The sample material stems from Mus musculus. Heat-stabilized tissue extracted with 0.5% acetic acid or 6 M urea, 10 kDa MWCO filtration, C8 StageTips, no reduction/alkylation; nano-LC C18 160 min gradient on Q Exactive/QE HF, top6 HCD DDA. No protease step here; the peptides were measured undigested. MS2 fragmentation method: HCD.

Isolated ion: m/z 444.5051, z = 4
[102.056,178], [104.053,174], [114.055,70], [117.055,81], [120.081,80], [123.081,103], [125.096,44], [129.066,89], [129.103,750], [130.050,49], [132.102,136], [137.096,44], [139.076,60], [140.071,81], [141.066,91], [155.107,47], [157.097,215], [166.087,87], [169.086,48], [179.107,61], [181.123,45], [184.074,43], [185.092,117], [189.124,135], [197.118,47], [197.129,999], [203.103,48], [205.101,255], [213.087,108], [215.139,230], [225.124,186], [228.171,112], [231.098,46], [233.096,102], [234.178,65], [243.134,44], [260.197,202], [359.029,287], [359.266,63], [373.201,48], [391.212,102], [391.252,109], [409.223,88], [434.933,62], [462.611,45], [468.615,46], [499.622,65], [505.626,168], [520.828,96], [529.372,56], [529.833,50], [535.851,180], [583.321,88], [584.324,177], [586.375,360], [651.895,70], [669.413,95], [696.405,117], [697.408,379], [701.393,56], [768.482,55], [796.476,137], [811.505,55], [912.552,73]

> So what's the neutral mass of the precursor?
1773.991 Da; that is (m/z − 1.00728) times 4.

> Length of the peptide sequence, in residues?
Residues: 16.

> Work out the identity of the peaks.
a1+ = 102.056, immonium M = 104.053, y1+ = 132.102, a2+ = 215.139, b2-H2O+ = 225.124, b2+ = 243.134, y2+ = 260.197, y3+ = 359.266, y11+++ = 391.252, y12+++ = 434.933, y13+++ = 468.615, y5+ = 529.372, y10++ = 535.851, y11++ = 586.375, y12++ = 651.895

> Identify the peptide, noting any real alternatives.
ELETMTGEKVKAVVKL (confidence 99%)

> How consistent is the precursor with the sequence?
We calculate m/z 444.5050, so the error is +0.2 ppm.